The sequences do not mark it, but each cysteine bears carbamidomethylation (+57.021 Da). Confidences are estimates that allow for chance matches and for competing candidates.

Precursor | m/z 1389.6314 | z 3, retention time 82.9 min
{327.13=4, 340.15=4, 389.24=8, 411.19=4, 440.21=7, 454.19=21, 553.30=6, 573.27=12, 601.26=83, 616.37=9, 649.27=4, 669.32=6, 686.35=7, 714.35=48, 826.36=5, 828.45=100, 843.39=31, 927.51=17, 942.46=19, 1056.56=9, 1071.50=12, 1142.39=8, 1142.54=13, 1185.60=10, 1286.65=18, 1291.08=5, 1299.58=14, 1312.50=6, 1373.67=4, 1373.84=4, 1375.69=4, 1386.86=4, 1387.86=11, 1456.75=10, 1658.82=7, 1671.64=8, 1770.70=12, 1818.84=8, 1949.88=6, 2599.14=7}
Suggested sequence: [Gln->pyro-Glu]-QDLNFIEVEALDAQPGDTFMMCSDGLTEEVPDNLIEK
Match probability: 0.99
PTMs: cyclisation to pyroglutamate on the N-terminus
Elemental formula: C179H276N42O66S3
Mass error: +0.7 ppm
Intensity explained: 86%
Backbone bonds with an ion: 20 of 36
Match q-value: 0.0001
Neutral mass: 4165.872 Da
Fragment annotation:
ion	m/z
y7	828.45
b5	601.26
b6	714.35
b7	843.39
b4	454.19
b8	942.46
y11	1286.65
y8	927.51
y23++	1299.58
b10	1142.54
b9	1071.50
a5	573.27
y10	1185.60
y13	1456.75
y9	1056.56
y5	616.37
y3	389.24
y16	1818.84
internal PDNL	440.21
a6	686.35
y15	1658.82
y17	1949.88
internal PDNLI	553.30
b7-NH3	826.36
internal PDN	327.13
internal PGDTFM	649.27
b3	340.15

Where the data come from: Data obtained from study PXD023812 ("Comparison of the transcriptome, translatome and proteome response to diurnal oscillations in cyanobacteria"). Sample origin: Synechocystis sp. PCC 6803 substr. GT-I. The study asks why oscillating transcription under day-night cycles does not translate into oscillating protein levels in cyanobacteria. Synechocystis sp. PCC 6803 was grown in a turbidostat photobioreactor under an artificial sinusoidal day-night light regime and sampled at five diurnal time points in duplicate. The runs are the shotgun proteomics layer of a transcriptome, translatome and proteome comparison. The sample: strain: PCC 6803 substrain GT-I; material: cells; medium: BG-11; setting: turbidostat photobioreactor, artificial day-night light regime, 7% CO2. Protease: trypsin. MS/MS on Q Exactive HF, fragmentation by HCD.